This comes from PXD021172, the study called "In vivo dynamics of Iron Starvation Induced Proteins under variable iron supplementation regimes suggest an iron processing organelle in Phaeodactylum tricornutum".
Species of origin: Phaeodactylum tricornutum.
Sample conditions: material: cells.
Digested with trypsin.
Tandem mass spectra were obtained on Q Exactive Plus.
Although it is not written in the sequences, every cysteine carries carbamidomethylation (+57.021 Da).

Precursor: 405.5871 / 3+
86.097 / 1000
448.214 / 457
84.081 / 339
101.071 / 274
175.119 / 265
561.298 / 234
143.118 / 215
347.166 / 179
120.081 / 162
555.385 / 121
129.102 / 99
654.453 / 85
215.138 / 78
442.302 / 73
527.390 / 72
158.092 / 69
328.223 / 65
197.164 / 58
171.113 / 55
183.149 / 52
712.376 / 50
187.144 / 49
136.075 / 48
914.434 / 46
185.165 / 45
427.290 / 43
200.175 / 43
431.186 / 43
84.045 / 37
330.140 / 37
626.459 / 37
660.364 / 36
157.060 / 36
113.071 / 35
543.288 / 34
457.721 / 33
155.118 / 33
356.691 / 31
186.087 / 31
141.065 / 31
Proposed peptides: {"KVTLLVITGDR": "99%"}
Elemental formula: C54H99N15O16 | Share of listed intensity explained: 71% | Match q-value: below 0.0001 | Source protein: ATP synthase gamma chain, chloroplastic (ATPC, Q41075) | Measured neutral mass: 1213.739 Da
Fragment ions: 84.081 is imm(K-NH3) | 86.097 is imm(L/I) | 158.092 is y_1-NH3 | 175.119 is y_1 | 187.144 is int(TL-CO) | 200.175 is a_2 | 215.138 is int(TL) | 328.223 is int(TLL) | 330.140 is y_3-NH3 | 347.166 is y_3 | 427.290 is int(VTLL) | 431.186 is y_4-NH3 | 442.302 is b_4 | 448.214 is y_4 | 527.390 is a_5 | 543.288 is y_5-H2O | 555.385 is b_5 | 561.298 is y_5 | 626.459 is a_6 | 654.453 is b_6 | 660.364 is y_6